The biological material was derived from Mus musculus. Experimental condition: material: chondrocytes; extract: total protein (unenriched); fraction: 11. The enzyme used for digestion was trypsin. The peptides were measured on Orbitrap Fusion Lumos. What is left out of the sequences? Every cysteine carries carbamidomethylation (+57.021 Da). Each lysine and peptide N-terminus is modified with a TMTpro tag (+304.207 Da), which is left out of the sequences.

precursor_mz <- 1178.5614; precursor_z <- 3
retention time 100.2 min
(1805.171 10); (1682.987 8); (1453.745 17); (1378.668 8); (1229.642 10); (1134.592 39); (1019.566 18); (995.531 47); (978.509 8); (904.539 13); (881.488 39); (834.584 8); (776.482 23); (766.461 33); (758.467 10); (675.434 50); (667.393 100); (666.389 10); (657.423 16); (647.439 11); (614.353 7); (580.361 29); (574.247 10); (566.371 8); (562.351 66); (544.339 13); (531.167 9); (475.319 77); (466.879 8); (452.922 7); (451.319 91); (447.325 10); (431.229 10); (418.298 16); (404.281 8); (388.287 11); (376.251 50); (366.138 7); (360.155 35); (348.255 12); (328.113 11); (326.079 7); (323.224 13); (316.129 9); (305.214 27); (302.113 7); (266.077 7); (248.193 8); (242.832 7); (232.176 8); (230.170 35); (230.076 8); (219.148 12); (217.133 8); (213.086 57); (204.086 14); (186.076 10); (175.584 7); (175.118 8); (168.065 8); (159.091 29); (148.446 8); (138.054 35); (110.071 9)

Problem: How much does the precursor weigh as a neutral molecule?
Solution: It is 3532.662 Da, since (m/z − 1.00728) × 3 gives that value.

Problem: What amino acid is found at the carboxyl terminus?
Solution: K (lysine).

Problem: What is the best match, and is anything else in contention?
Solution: AVSITQDDGGADDWETDPDFVNDVSEK 0.99

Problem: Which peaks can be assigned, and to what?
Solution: 159.091 (imm. W), 213.086 (int(DP)), 230.076 (int(ND)), 302.113 (int(DW)), 305.214 (whole tag), 316.129 (int(WE)), 328.113 (int(DPD)), 348.255 (a1), 360.155 (int(PDF)), 376.251 (b1), 447.325 (a2), 451.319 (y1), 475.319 (b2), 544.339 (b3-H2O), 562.351 (b3), 580.361 (y2), 647.439 (a4), 657.423 (b4-H2O), 667.393 (y3), 675.434 (b4), 758.467 (b5-H2O), 766.461 (y4), 776.482 (b5), 881.488 (y5), 904.539 (b6), 978.509 (y6-NH3), 995.531 (y6), 1019.566 (b7), 1134.592 (b8), 1453.745 (y10)

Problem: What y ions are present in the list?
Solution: y1, y2, y3, y4, y5, y6 and y10.

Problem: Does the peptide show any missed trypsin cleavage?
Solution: None were missed.

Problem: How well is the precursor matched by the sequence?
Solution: The m/z should be 1178.5611 in theory, so the error is +0.3 ppm.